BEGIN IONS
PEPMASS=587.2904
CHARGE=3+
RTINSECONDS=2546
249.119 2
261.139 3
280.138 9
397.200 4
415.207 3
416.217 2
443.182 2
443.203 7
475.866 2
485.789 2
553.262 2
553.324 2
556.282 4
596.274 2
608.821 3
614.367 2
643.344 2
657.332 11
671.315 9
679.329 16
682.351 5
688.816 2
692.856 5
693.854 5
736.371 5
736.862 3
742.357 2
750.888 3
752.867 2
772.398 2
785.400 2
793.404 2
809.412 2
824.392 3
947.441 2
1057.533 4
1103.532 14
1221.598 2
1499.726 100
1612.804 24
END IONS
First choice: AAHYLDFERPIADLE
ID confidence: confident, 99%
Other contenders: none
Mods: none
Formula: C80H118N20O25
Precursor mass error: -4.7 ppm
Explained intensity: 68%
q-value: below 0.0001
Taxon: Caulobacter vibrioides
Specificity: one end was not made by the enzyme
Residues whose order the peaks leave open: F7-E8, P10-I11
Identified fragments:
* 1499.726 = b13
* 1612.804 = b14
* 1103.532 = b9
* 657.332 = b11^2
* 671.315 = b6
* 280.138 = b3
* 443.203 = b4
* 692.856 = b12^2
* 556.282 = b5
* 415.207 = a4
* 947.441 = b8
* 809.412 = y13^2

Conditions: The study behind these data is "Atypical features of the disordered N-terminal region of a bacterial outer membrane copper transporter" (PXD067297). Sample source (organism): Caulobacter vibrioides NA1000. Recorded for this sample: strain: NA1000; medium: PYE. Proteins were subjected to digestion with trypsin. The instrument in this experiment was timsTOF Pro.